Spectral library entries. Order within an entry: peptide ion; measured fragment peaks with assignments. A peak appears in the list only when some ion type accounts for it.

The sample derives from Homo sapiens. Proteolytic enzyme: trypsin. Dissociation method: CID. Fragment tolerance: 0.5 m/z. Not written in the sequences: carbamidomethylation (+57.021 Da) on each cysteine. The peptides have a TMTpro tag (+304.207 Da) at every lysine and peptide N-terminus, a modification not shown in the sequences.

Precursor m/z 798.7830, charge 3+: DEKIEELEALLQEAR
246.2 23 = y2
420.2 47 = b1
491.3 60 = b3^2
503.3 22 = y4
547.9 35 = b4^2
549.3 26 = b2
612.3 47 = b5^2
616.3 46 = y5
729.4 37 = y6
733.9 55 = b7^2
833.9 100 = b9^2
890.5 69 = b10^2
924.0 36 = y13^2
929.5 57 = y8
930.5 32 = y8 isotope
946.5 32 = b11^2
988.5 79 = y14^2
1042.6 45 = y9
1043.5 25 = y9 isotope
1075.5 40 = b13^2
1111.0 55 = b14^2
1171.6 44 = y10
1172.6 26 = y10 isotope
1300.7 25 = y11
Assignment confidence: almost certain

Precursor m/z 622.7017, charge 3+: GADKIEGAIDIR
288.2 41 = y2
547.3 3 = b5^2
548.3 8 = b3
549.2 3 = b3 isotope
611.9 6 = b6^2
644.3 3 = y6
660.0 8 = y9^2
675.9 4 = b8^2
732.4 2 = b9^2
789.9 100 = b10^2
846.4 2 = b11^2
Assignment confidence: almost certain

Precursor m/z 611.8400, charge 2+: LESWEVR
175.1 4 = y1
257.2 4 = y2-NH3
274.2 51 = y2
418.3 10 = b1
547.3 22 = b2
548.3 3 = b2 isotope
602.8 11 = prec-H2O^2
634.3 8 = b3
676.3 23 = y5
677.3 4 = y5 isotope
802.5 3 = b4-H2O
805.4 10 = y6
806.2 1 = y6 isotope
820.4 12 = b4
821.4 5 = b4 isotope
921.5 4 = a5
949.5 100 = b5
950.5 20 = b5 isotope
1048.6 15 = b6
1049.4 6 = b6 isotope
Assignment confidence: almost certain

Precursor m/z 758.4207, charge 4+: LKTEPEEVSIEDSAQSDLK
451.3 100 = y1
452.3 25 = y1 isotope
564.4 45 = y2
565.4 13 = y2 isotope
679.4 41 = y3
680.4 21 = y3 isotope
766.4 15 = y4
768.4 34 = b8^2
811.4 14 = b9^2
868.4 43 = b10^2
876.5 7 = y5-H2O
894.5 16 = y5
965.5 18 = y6
1033.5 7 = b13^2
1069.1 7 = b14^2
Assignment confidence: almost certain